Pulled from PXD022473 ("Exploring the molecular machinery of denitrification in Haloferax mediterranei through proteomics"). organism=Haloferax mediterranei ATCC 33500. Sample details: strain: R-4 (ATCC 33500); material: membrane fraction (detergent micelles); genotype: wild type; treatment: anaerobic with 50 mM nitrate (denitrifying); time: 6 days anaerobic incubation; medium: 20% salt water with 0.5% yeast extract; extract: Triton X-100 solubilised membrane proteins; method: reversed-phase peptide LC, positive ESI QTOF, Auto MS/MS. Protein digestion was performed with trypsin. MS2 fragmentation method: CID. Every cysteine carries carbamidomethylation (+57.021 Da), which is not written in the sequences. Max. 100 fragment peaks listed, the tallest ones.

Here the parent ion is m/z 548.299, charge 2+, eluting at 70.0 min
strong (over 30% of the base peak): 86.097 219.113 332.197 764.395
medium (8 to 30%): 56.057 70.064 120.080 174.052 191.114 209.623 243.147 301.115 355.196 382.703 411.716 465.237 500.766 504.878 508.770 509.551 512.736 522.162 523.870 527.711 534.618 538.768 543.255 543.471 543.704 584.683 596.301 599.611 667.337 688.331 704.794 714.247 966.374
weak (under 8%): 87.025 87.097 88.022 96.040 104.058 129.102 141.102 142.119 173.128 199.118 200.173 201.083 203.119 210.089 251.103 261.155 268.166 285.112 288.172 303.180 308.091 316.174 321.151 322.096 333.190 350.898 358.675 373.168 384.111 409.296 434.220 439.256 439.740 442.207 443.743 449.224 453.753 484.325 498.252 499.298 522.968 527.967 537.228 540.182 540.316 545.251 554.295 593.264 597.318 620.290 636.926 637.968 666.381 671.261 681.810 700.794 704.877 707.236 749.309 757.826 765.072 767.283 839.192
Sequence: FAIPAFGSTGK
Chance of being right: 90%
Close rivals: none close
Molecular formula: C52H78N12O14
Intensity explained: 34%
Cleavages seen: 4 of 10
Protein match: Molybdopterin oxidoreductase (moz, I3R6P0)
Protein's organism: Haloferax mediterranei
Precursor neutral mass: 1094.583 Da
Residues whose order the peaks leave open: F1-A2, F6-K11
Peak identities:
* 764.395 = y8
* 86.097 = immonium L/I
* 219.113 = b2
* 332.197 = b3
* 70.064 = immonium P
* 596.301 = y6
* 382.703 = y8^2+
* 120.080 = immonium F
* 667.337 = y7
* 129.102 = y1-H2O